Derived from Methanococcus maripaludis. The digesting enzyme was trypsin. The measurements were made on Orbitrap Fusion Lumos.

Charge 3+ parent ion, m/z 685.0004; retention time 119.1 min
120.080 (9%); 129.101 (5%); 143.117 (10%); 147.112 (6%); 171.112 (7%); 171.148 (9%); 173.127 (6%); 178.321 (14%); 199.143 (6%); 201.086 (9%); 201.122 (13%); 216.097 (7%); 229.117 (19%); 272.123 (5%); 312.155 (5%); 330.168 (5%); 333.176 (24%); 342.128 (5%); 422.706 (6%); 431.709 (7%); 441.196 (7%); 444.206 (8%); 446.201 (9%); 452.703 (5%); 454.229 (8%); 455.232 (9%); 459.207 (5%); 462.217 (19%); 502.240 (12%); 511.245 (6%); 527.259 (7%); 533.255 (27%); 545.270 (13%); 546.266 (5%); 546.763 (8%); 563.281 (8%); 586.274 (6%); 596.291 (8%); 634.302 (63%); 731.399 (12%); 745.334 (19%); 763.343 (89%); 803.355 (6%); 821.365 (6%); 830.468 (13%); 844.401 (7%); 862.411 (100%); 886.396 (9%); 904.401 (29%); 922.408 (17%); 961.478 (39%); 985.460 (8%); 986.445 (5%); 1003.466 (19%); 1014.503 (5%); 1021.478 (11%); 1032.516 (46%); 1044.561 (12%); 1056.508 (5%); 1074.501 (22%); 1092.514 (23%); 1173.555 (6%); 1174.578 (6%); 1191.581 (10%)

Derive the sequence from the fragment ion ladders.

The precursor's neutral mass is 2051.979 Da, given m/z 685.0004 and charge 3+.

y series, reading in from the C-terminus, initial value water plus a proton (19.018):
y1 147.112: +128.094 = K
y(n) 333.176: +186.064 = a mass that would fit W, or A + D, or E + G
y(n) 462.217: +129.041 = E
y(n) 533.255: +71.038 = A
y(n) 634.302: +101.047 = T
y(n) 763.343: +129.041 = E
y(n) 862.411: +99.068 = V
y(n) 961.478: +99.067 = V
y(n) 1032.516: +71.038 = A
From the last y ion up to MH+: 1020.47 = a gap of unknown composition

b-ion series, N-terminus onward, starting at 1.007 (a proton):
b(n) 216.097: +215.090 = a mass that would fit N + T, or Q + S
b(n) 563.281: +347.184 = a gap of unknown composition
b(n) 821.365: +258.084 = maybe E + E
b(n) 922.408: +101.043 = T
b(n) 1021.478: +99.070 = V
b(n) 1092.514: +71.036 = A
b(n) 1191.581: +99.067 = V

Result: [gap 215.090][gap 347.184][gap 258.084]TVAVVETAE[gap 186.064]K, incomplete where a mass is shown.

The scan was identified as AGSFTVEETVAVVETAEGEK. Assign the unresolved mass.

Gap 215.090 -> AGS (215.091)
Gap 347.184 -> FTV (347.185)
Gap 258.084 -> EE (258.085)
Gap 186.064 -> GE (186.064)
Total: 2051.990 Da calculated, 2051.979 Da from the precursor.

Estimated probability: 99%
Peak identities: 862.411: y8; 763.343: y7; 634.302: y6; 1032.516: y10; 961.478: y9; 904.401: b9-18; 533.255: y5; 333.176: y3; 1092.514: b11; 1074.501: b11-18; 462.217: y4; 1003.466: b10-18; 745.334: y7-18; 229.117: VE internal; 922.408: b9; 201.122: TV internal; 545.270: b6-18; 1021.478: b10; 1191.581: b12; 143.117: VA-28 internal; 201.086: AE internal; 171.148: VV-28 internal; 120.080: imm(F); 446.201: b5-18; 444.206: y4-18; 563.281: b6; 216.097: b3; 844.401: y8-18; 431.709: y8^2; 171.112: VA internal; 422.706: y8-18^2; 173.127: TV-28 internal; 199.143: VV internal; 147.112: y1; 803.355: b8-18; 821.365: b8; 129.101: y1-18; 459.207: TVEE internal; 1014.503: y10-18